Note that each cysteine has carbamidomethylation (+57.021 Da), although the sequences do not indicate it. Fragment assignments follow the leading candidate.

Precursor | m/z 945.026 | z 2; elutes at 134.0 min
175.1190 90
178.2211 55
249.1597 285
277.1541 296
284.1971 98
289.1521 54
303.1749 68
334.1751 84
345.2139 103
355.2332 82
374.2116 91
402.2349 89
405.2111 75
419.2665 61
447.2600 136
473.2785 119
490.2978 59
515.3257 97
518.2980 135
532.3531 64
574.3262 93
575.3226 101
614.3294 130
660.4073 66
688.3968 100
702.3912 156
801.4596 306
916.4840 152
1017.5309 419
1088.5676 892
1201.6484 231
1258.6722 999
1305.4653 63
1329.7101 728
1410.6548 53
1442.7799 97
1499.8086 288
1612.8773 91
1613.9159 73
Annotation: 175.1190 y1, 249.1597 a2, 277.1541 b2, 284.1971 internal IGL, 303.1749 y2, 334.1751 internal YIG, 355.2332 internal IGLA, 374.2116 y3, 419.2665 a4, 447.2600 b4, 473.2785 y4, 574.3262 y5, 660.4073 a7, 688.3968 b7, 702.3912 y6, 801.4596 y7, 916.4840 y8, 1017.5309 y9, 1088.5676 y10, 1201.6484 y11, 1258.6722 y12, 1329.7101 y13, 1442.7799 y14, 1499.8086 y15, 1612.8773 y16
What it could be: {"LYIGLAGLATDVQTVAQR": "very high"}
Theoretical neutral mass: 1888.0418 Da | Matched intensity: 84% | Cleavages seen: 16 of 17 | Source protein: Proteasome subunit beta type-3 (PSMB3, P49720) | Protein positions: 49-66 | Taxon: Homo sapiens

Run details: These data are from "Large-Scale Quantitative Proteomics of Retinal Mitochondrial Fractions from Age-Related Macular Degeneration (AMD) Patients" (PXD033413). The sample was prepared from Homo sapiens. Conditions of this sample: material: retinal pigment epithelium, organelle-enriched fraction; clinical group: early AMD (Minnesota Grading System stage 2). The digesting enzyme was trypsin. MS used: Orbitrap Fusion Lumos.